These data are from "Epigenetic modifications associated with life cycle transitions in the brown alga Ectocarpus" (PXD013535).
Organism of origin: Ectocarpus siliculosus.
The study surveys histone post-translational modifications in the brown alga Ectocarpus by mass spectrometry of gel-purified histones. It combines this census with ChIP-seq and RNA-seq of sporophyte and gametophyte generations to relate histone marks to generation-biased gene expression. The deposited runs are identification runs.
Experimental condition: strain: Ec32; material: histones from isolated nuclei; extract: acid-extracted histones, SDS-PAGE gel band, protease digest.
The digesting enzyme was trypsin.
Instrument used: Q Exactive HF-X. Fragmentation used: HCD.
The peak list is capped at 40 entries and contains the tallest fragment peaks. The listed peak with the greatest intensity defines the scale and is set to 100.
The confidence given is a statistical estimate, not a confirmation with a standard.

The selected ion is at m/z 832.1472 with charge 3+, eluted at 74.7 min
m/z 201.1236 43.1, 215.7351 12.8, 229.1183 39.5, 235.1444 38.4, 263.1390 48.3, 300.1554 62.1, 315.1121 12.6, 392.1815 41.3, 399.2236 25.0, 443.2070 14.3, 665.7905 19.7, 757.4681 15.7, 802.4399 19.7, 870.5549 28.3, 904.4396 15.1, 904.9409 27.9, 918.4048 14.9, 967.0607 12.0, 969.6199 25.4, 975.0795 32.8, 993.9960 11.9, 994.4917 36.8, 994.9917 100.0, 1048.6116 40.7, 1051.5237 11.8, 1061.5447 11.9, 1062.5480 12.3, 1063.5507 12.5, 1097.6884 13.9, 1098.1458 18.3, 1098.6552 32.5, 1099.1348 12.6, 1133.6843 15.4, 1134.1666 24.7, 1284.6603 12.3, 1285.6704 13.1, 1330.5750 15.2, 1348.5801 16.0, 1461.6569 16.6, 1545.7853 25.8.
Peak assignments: 757.4681: y6 | 870.5549: y7 +L | 969.6199: y8 +V | 1097.6884: y9 +Q | 975.0795: y18^2 | 1048.6116: y19^2 +F | 1098.1458: y20^2 +V | 229.1183: b2 +DL | 300.1554: b3 +A | 399.2236: b4 +V | 1284.6603: b13 | 201.1236: a2 | 1098.6552: y20^2+i | 1285.6704: b13+i
Match: DLAVFPVRASGGNIQVLINRNLK, probability 90%
PTMs: none; Theoretical neutral mass: 2493.4180 Da; Intensity explained: 40%; Bond coverage: 9 of 22; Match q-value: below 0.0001; Source protein: Ferredoxin component (Esi_0059_0038, D8LQ48); Measured neutral mass: 2493.420 Da